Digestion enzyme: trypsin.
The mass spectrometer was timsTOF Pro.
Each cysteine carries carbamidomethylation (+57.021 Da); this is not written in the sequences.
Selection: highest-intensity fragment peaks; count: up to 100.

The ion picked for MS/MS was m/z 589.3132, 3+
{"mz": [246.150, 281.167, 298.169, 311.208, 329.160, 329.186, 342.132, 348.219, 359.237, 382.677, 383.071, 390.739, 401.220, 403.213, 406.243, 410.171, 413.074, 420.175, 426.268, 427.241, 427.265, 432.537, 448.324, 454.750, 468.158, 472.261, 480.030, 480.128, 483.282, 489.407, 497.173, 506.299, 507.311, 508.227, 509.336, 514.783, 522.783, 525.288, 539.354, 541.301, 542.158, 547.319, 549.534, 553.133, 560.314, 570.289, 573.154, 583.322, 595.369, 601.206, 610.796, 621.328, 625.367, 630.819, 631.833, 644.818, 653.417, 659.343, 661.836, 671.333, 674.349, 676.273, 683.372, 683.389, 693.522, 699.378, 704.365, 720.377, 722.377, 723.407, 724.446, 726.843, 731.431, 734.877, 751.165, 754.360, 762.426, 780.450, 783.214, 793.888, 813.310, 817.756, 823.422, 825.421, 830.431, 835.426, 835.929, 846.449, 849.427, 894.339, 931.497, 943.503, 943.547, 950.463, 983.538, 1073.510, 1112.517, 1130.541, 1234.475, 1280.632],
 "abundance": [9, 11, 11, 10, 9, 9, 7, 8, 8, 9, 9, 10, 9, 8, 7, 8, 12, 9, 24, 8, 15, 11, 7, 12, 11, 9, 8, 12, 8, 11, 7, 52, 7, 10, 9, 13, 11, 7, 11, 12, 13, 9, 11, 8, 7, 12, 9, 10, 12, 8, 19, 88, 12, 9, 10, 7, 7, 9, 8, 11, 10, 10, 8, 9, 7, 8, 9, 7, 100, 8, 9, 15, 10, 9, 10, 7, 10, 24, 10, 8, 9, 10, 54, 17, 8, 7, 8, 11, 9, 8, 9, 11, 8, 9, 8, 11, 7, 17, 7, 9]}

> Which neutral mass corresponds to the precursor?
1764.918 Da, from (m/z − 1.00728) × 3.

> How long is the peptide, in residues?
The peptide has 16 residues.

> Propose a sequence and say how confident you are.
1) PSLKPLGSYTTDFLAR (very strong)

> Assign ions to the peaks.
y(2) (246.150) | b(3) (298.169) | y(3) (359.237) | b(8)++ (390.739) | y(7)-H2O++ (403.213) | b(4) (426.268) | b(9)++ (472.261) | y(4) (506.299) | b(10)++ (522.783) | prec-H2O+++ (583.322) | y(5) (621.328) | b(12)++ (630.819) | y(12)-H2O++ (661.836) | b(13)++ (704.365) | y(6) (722.377) | y(13)++ (734.877) | b(8) (780.450) | y(7) (823.422) | b(9) (943.503) | y(9) (1073.510) | y(10)-H2O (1112.517) | y(10) (1130.541)

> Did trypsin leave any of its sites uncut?
No, none.